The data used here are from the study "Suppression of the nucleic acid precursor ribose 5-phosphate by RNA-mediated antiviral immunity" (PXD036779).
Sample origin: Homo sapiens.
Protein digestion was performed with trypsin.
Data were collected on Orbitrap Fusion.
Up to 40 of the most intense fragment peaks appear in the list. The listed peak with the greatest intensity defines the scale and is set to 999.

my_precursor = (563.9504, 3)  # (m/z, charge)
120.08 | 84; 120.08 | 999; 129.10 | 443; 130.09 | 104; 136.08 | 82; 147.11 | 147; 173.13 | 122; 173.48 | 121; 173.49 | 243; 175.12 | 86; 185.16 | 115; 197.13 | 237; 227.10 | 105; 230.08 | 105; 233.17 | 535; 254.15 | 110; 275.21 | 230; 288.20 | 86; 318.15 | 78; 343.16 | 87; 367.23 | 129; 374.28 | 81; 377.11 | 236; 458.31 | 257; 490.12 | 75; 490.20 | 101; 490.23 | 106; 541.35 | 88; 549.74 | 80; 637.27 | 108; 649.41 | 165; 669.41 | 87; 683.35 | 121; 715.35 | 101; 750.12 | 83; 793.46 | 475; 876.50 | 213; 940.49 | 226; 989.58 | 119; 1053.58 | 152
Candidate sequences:
1. FIDNM(ox)LM(ox)GSGAFVKK	99%
Elemental formula: C75H120N18O22S2 | Calculated monoisotopic mass: 1688.8266 Da | Share of listed intensity explained: 69% | Bonds covered: 9 of 14 | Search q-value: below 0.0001 | Taxon: Homo sapiens | Precursor neutral mass: 1688.829 Da | Residues the ladder does not order: F1-I2, D3-N4, G8-S9, G10-F12
Assigned peaks:
120.08 | 84 unknown; 120.08 | 999 imm. F; 129.10 | 443 y1-H2O; 130.09 | 104 y1-NH3; 136.08 | 82 unknown; 147.11 | 147 y1; 173.13 | 122 unknown; 173.48 | 121 unknown; 173.49 | 243 unknown; 175.12 | 86 unknown; 185.16 | 115 unknown; 197.13 | 237 unknown; 227.10 | 105 unknown; 230.08 | 105 DN internal; 233.17 | 535 a2; 254.15 | 110 unknown; 275.21 | 230 y2; 288.20 | 86 unknown; 318.15 | 78 LM(ox)G internal; 343.16 | 87 IDN internal; 367.23 | 129 unknown; 374.28 | 81 y3; 377.11 | 236 DNM(ox) internal; 458.31 | 257 unknown; 490.12 | 75 unknown; 490.20 | 101 IDNM(ox) internal; 490.23 | 106 b4; 541.35 | 88 unknown; 549.74 | 80 unknown; 637.27 | 108 b5; 649.41 | 165 y6; 669.41 | 87 unknown; 683.35 | 121 y13-CH4SO++; 715.35 | 101 y13++; 750.12 | 83 unknown; 793.46 | 475 y8; 876.50 | 213 y9-CH4SO; 940.49 | 226 y9; 989.58 | 119 y10-CH4SO; 1053.58 | 152 y10